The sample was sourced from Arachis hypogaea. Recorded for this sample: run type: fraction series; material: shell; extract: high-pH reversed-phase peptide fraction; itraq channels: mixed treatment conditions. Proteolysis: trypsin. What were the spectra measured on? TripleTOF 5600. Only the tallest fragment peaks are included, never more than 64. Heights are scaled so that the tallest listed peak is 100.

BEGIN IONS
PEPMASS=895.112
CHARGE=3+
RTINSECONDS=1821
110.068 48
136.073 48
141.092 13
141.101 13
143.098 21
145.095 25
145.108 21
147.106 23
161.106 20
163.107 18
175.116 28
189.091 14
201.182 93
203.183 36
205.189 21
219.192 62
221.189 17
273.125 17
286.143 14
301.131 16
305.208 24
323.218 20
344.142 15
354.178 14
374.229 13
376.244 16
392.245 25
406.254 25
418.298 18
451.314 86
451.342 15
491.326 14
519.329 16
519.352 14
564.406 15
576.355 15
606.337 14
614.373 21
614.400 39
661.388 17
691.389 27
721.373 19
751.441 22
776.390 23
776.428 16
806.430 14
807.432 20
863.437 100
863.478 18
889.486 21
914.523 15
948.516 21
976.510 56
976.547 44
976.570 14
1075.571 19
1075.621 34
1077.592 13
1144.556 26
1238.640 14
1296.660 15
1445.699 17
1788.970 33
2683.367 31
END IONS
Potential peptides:
#1 [+304.2054]-TLGDDGLVYSTIDDYHYK[+304.2054] [near certain]
Elemental formula: C107[13C]14H183N27[15N]2O39 | Calculated monoisotopic mass: 2682.3638 Da | Matched intensity: 37% | Backbone bonds with an ion: 13 of 17 | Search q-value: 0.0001 | From protein: Replication protein A C-terminal domain-containing protein (Ahy_B06g085469, A0A444YUM3) | Residues: 260-277 | Protein's organism: Arachis hypogaea | Residues whose order the peaks leave open: S10-I12, D13-Y15
Fragment annotation: y1 = 451.314; y2 = 614.373; y3 = 751.441; y6 = 1144.556; y9 = 1445.699; b1 = 406.254; b2 = 519.352; b3 = 576.355; b4 = 691.389; b5 = 806.430; b6 = 863.437; b7 = 976.510; b8 = 1075.571; b9 = 1238.640; a7 = 948.516; int. IDD = 344.142; immonium H = 110.068; immonium Y = 136.073; cleaved tag = 305.208